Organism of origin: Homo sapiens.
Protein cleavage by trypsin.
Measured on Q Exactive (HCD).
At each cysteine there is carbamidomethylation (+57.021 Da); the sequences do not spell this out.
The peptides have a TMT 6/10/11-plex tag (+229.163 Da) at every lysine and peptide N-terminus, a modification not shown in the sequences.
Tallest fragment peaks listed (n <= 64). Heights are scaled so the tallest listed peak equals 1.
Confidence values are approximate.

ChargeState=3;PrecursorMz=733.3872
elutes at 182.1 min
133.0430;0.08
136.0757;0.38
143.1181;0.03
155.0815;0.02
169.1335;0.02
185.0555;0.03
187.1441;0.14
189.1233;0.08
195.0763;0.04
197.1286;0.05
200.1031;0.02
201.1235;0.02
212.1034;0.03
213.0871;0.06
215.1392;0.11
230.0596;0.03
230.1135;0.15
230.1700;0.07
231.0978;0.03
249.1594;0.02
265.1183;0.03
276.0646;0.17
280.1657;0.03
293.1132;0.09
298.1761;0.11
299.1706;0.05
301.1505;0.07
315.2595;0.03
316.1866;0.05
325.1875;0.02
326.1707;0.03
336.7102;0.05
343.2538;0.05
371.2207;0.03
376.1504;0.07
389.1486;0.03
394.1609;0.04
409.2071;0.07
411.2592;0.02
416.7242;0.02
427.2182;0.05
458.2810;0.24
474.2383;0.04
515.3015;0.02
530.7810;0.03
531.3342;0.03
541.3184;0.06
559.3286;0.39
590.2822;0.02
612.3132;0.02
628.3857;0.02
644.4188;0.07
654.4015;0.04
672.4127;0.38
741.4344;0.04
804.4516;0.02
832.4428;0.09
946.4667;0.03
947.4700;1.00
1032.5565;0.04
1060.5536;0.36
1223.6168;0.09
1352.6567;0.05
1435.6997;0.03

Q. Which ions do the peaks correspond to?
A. y2 (189.12); b1 (343.25); b2 (458.28); b3 (559.33); b4 (672.41); b5 (832.44); b6 (947.47); b7 (1060.55); b8 (1223.62); b9 (1352.66); y3-18 (299.17); b3-18 (541.32); b4-18 (654.40); b10-18 (1435.70); a1 (315.26); a3 (531.33); a4 (644.42); a5 (804.45); a7 (1032.56); internal-TL-28 (187.14); internal-TL-18 (197.13); internal-QA (200.10); internal-TQ-18 (212.10); internal-ET-18 (213.09); internal-TL (215.14); internal-TQ (230.11); internal-ET (231.10); internal-YE-28 (265.12); internal-CD (276.06); internal-YE (293.11); internal-TLT-18 (298.18); internal-TQA (301.15); internal-TLT (316.19); internal-YET-18 (376.15); internal-LCD (389.15); internal-YET (394.16); imm C(cam) (133.04); imm Y (136.08); whole tag (230.17)

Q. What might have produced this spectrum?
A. LDTLCDLYETLTITQAV - 0.99

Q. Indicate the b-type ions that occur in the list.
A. b1, b2, b3, b4, b5, b6, b7, b8 and b9.

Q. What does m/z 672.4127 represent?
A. m/z 672.4127 is labelled b4, which refers to the first 4 residues (LDTL), charge 1+.

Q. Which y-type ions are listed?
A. y2.

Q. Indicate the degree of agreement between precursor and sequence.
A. Against the calculated m/z of 733.3870, the error is +0.3 ppm.